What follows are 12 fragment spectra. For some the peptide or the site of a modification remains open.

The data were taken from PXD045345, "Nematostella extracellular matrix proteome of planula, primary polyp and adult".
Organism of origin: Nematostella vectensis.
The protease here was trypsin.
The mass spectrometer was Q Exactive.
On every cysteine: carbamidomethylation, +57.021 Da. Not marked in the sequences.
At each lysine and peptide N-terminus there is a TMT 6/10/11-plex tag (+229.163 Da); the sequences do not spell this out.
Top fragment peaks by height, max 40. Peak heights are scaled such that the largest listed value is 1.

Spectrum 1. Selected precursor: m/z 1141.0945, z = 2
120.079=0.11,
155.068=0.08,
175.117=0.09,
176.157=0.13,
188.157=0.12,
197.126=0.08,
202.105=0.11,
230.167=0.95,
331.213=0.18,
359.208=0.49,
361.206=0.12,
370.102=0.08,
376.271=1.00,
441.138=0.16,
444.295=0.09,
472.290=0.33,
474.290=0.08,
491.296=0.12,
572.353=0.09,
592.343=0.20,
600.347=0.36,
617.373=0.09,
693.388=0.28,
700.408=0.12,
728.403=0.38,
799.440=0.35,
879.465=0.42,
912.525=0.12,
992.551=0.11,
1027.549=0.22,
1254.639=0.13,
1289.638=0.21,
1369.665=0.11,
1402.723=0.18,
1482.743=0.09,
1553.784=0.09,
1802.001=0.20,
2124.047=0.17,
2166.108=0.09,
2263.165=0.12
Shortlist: unassigned

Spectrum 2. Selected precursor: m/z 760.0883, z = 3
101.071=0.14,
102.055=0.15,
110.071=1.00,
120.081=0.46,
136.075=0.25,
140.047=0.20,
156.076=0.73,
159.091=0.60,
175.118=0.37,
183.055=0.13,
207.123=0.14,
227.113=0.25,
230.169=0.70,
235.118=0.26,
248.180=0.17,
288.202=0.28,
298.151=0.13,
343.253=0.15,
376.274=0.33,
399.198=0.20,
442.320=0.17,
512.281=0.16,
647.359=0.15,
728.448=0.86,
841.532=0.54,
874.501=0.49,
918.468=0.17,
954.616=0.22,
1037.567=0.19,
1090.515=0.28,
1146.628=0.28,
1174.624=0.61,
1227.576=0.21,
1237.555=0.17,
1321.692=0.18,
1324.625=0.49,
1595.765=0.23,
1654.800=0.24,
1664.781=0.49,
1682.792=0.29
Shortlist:
#1 LVTGQLIPHGDQLEMEIR [99%]
Cleavages seen: 10 of 17
Annotation: 101.07 -> imm(Q), 102.06 -> imm(E), 110.07 -> imm(H), 175.12 -> y1, 230.17 -> whole tag, 288.20 -> y2, 343.25 -> b1, 442.32 -> b2, 728.45 -> b5, 841.53 -> b6, 918.47 -> y7, 954.62 -> b7, 1090.52 -> y9, 1227.58 -> y10, 1324.63 -> y11

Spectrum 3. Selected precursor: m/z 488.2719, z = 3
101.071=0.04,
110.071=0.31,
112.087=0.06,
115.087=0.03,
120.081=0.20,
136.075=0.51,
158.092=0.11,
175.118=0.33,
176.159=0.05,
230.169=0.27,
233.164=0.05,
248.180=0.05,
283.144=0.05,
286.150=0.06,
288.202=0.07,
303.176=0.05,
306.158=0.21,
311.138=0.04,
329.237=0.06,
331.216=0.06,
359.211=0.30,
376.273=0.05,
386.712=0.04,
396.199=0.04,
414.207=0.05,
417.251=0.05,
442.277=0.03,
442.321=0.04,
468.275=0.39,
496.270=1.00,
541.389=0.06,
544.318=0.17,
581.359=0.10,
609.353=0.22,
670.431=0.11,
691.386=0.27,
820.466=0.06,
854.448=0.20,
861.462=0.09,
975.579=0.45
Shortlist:
#1 EHIYFLQQR [95%]
Cleavages seen: 7 of 8
Annotation: 101.07 -> imm(Q), 110.07 -> imm(H), 112.09 -> imm(R-NH3), 120.08 -> imm(F), 136.08 -> imm(Y), 158.09 -> y1-NH3, 175.12 -> y1, 230.17 -> whole tag, 283.14 -> internal YF-CO, 286.15 -> y2-NH3, 303.18 -> y2, 311.14 -> internal YF, 331.22 -> a1, 359.21 -> b1, 386.71 -> b4^2, 414.21 -> y3-NH3, 468.28 -> a2, 496.27 -> b2, 544.32 -> y4, 581.36 -> a3, 609.35 -> b3, 691.39 -> y5, 854.45 -> y6

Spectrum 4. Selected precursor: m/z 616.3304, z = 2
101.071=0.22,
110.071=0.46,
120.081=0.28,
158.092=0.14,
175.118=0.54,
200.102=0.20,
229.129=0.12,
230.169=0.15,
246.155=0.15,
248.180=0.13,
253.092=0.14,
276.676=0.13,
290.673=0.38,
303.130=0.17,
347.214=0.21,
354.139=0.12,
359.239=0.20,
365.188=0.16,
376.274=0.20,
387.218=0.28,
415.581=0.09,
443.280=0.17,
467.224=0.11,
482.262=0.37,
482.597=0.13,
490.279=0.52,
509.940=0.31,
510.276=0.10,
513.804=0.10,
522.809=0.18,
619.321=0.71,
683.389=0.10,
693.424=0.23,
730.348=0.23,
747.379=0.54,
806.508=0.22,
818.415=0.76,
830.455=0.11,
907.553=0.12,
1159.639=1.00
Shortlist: not identified

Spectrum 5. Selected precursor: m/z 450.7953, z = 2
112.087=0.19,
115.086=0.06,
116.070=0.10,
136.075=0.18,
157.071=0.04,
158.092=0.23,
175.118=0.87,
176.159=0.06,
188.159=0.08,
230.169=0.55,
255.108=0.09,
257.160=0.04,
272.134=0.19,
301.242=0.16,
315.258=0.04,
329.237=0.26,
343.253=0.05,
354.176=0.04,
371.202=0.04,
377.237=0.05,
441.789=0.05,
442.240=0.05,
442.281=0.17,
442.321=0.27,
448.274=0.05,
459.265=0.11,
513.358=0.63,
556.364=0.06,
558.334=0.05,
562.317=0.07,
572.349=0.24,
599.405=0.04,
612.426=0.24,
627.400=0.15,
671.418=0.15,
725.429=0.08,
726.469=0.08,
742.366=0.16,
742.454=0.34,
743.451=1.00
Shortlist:
#1 IVGGAVR [80%]
#2 something else [20%]
Annotation: 112.09 -> imm(R-NH3), 158.09 -> y1-NH3, 175.12 -> y1, 230.17 -> whole tag, 257.16 -> y2-NH3, 315.26 -> a1, 343.25 -> b1, 441.79 -> parent-H2O^2, 442.24 -> y5-NH3, 442.28 -> parent-NH3^2, 442.32 -> b2, 459.27 -> y5, 556.36 -> b4, 558.33 -> y6, 599.41 -> a5, 627.40 -> b5, 726.47 -> b6

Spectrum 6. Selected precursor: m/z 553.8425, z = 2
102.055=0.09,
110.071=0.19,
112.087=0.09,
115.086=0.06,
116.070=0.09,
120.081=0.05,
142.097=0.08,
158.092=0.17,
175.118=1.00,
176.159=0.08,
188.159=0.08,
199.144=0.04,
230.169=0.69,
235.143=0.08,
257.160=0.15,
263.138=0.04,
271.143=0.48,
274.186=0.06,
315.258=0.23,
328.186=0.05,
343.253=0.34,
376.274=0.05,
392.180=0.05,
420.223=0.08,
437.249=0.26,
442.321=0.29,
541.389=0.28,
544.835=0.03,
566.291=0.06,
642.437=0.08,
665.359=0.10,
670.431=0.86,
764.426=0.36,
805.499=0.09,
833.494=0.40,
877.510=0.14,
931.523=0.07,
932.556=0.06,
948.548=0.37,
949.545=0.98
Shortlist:
#1 IVVEYVR [95%]
Cleavages seen: 6 of 6
Annotation: 102.06 -> imm(E), 112.09 -> imm(R-NH3), 158.09 -> y1-NH3, 175.12 -> y1, 199.14 -> internal VV, 230.17 -> whole tag, 235.14 -> internal YV-CO, 257.16 -> y2-NH3, 263.14 -> internal YV, 274.19 -> y2, 315.26 -> a1, 328.19 -> internal VVE, 343.25 -> b1, 392.18 -> internal VEY, 420.22 -> y3-NH3, 437.25 -> y3, 442.32 -> b2, 541.39 -> b3, 544.84 -> parent-H2O^2, 566.29 -> y4, 642.44 -> a4, 665.36 -> y5, 670.43 -> b4, 764.43 -> y6, 805.50 -> a5, 833.49 -> b5, 932.56 -> b6

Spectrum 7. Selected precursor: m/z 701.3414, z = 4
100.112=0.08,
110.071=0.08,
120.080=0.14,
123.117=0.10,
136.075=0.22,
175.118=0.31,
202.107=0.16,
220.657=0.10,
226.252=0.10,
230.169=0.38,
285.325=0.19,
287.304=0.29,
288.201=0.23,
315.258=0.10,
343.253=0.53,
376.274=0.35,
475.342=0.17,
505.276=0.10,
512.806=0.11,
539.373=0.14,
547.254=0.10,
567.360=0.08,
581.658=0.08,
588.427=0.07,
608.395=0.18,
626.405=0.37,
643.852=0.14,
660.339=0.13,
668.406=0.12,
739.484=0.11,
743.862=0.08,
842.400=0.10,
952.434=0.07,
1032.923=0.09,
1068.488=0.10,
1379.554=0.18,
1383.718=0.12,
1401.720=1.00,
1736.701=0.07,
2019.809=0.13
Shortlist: no reliable match

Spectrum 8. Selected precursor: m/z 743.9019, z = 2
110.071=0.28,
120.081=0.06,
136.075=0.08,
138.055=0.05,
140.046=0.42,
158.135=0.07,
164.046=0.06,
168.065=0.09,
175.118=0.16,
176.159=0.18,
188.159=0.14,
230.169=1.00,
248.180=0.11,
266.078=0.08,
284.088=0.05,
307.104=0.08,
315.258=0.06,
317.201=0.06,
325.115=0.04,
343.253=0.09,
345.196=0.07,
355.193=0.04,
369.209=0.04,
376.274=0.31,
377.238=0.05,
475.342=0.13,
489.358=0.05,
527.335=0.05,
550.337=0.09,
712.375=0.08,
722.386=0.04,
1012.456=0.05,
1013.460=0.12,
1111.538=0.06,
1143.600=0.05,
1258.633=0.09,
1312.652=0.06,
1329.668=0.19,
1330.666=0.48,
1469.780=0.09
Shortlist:
#1 DGTFSTCLK [50%]
#2 something else [50%]
Annotation: 120.08 -> imm(F), 230.17 -> whole tag, 317.20 -> a1, 345.20 -> b1, 376.27 -> y1, 489.36 -> y2, 1111.54 -> b8

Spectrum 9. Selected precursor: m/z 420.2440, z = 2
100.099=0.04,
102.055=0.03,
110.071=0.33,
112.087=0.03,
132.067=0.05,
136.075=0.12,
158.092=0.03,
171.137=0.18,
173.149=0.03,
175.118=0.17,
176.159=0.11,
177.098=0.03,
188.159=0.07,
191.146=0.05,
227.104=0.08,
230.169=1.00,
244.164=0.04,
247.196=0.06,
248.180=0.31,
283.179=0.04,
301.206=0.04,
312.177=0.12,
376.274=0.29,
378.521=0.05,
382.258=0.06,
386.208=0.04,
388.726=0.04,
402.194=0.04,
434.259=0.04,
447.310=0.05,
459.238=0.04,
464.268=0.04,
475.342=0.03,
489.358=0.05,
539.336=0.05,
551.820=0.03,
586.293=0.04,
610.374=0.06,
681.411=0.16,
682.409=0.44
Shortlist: unassigned

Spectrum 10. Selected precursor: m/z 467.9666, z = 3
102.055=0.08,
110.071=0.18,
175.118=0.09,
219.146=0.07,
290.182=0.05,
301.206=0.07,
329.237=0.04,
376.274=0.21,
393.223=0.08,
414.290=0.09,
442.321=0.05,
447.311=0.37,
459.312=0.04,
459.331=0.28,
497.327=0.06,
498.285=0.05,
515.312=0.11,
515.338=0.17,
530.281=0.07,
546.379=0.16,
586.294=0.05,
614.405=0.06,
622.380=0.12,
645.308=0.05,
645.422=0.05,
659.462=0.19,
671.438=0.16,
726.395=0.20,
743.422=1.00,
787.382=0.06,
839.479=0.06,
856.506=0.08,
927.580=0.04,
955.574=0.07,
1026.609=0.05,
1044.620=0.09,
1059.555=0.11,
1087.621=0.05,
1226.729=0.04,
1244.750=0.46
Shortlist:
#1 ERLDIVAK [90%]
Cleavages seen: 5 of 7
Annotation: 102.06 -> imm(E), 376.27 -> y1, 447.31 -> y2, 498.29 -> b2-NH3, 515.31 -> b2, 546.38 -> y3, 659.46 -> y4, 726.40 -> b4-NH3, 743.42 -> b4, 839.48 -> b5-NH3, 856.51 -> b5, 927.58 -> a6, 955.57 -> b6, 1026.61 -> b7

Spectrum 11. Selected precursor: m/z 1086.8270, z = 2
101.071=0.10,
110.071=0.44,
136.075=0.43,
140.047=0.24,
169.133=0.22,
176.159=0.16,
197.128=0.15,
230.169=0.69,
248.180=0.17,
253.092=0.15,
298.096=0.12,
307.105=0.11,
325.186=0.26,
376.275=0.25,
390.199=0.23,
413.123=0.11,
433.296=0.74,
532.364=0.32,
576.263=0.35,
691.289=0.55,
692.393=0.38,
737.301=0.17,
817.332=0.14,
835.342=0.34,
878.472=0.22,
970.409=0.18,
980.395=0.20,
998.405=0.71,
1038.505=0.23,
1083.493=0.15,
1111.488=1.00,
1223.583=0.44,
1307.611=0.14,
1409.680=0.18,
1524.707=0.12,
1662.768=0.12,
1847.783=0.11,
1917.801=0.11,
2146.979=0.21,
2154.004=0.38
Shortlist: no reliable match

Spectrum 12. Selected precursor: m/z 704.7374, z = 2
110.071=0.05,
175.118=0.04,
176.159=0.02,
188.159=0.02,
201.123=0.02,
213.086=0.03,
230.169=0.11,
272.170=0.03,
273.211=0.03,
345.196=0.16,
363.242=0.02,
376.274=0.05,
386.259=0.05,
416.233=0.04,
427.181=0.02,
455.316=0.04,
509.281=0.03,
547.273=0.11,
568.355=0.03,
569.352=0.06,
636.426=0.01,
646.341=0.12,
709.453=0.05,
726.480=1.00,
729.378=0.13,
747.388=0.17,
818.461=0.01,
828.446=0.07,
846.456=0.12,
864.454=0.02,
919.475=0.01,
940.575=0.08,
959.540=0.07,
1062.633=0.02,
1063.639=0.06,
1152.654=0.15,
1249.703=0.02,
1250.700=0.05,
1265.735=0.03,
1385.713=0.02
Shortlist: unassigned